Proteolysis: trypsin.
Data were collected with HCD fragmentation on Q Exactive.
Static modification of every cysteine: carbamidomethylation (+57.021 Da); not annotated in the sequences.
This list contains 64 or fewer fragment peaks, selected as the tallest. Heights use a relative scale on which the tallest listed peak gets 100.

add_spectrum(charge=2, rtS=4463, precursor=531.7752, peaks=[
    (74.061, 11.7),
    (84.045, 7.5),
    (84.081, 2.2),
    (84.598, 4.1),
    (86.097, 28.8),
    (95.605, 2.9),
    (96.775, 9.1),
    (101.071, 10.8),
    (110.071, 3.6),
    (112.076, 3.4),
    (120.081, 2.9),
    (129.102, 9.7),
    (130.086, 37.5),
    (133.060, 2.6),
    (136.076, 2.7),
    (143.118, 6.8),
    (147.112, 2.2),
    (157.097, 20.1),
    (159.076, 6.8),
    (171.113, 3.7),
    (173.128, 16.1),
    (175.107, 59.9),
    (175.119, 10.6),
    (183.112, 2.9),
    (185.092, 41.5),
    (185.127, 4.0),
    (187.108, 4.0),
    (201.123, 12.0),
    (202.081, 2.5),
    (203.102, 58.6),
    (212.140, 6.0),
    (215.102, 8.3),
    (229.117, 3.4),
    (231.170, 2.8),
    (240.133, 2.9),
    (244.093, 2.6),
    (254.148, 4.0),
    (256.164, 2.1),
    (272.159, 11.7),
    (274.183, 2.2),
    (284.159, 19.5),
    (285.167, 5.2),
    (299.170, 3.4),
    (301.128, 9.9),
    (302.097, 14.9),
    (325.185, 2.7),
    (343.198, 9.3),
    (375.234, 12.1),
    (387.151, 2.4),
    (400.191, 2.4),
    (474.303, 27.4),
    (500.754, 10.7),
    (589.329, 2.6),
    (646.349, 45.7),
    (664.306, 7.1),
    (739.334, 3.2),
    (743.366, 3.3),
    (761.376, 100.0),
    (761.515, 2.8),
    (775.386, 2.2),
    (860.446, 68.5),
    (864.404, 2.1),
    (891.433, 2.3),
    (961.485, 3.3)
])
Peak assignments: 175.119: y1, 375.234: y3, 474.303: y4, 589.329: y5, 646.349: y6, 761.376: y7, 860.446: y8, 961.485: y9, 203.102: b2, 743.366: y7-H2O, 185.092: b2-H2O, 284.159: b3-H2O, 74.061: a1, 175.107: a2, 173.128: int. TV-CO, 183.112: int. TV-H2O, 187.108: int. VN[+0.9840]-CO, 201.123: int. TV, 215.102: int. VN[+0.9840], 387.151: int. VN[+0.9840]GD
Proposed sequence: TTVN[+0.9840]GDVTVR
Probability: 99%
Calculated monoisotopic mass: 1061.5353 Da; Cleavages seen: 8 of 9; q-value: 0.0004; Measured neutral mass: 1061.536 Da